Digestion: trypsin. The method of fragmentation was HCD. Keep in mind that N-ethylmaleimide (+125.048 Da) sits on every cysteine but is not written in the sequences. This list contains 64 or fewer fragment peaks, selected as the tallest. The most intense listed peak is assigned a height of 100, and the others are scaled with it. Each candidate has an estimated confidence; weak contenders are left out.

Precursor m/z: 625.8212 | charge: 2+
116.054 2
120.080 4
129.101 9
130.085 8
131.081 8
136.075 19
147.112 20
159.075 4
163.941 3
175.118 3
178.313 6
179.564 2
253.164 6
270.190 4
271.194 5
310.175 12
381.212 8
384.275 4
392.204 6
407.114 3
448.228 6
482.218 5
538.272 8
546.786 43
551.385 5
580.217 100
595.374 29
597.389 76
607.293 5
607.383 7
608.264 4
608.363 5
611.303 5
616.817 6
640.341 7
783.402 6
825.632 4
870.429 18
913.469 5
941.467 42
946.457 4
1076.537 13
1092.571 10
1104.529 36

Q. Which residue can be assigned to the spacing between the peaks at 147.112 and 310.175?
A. Taking the difference yields 163.063, in agreement with tyrosine (Y), residue mass 163.063.

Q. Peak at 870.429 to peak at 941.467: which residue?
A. Measured gap 71.038 versus residue mass 71.037: a match to alanine (A).

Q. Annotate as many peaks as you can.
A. y1-H2O+ at 129.10 | y1-NH3+ at 130.09 | a2+ at 131.08 | Y immonium at 136.08 | y1+ at 147.11 | b2+ at 159.08 | int(IR) at 270.19 | y2+ at 310.18 | y3+ at 381.21 | y9-NH3++ at 538.27 | y9++ at 546.79 | y5+ at 611.30 | p-H2O++ at 616.82 | b6+ at 640.34 | b8+ at 870.43 | a9+ at 913.47 | b9+ at 941.47 | a10+ at 1076.54 | y9+ at 1092.57 | b10+ at 1104.53

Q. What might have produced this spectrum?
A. SAPIRDTEAYK
Certainty: 99%
Alternative assignments: none

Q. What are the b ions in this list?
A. b2, b6, b8, b9 and b10.

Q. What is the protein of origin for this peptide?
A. Mitochondrial import inner membrane translocase subunit TIM44 (RHTO0S_01e15258g, A0A061AEZ6, Rhodotorula toruloides), residues 180 to 190; the same sequence is also encoded elsewhere (other genes: 2).

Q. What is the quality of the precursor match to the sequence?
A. The calculated m/z comes out at 625.8224, for an error of -1.9 ppm.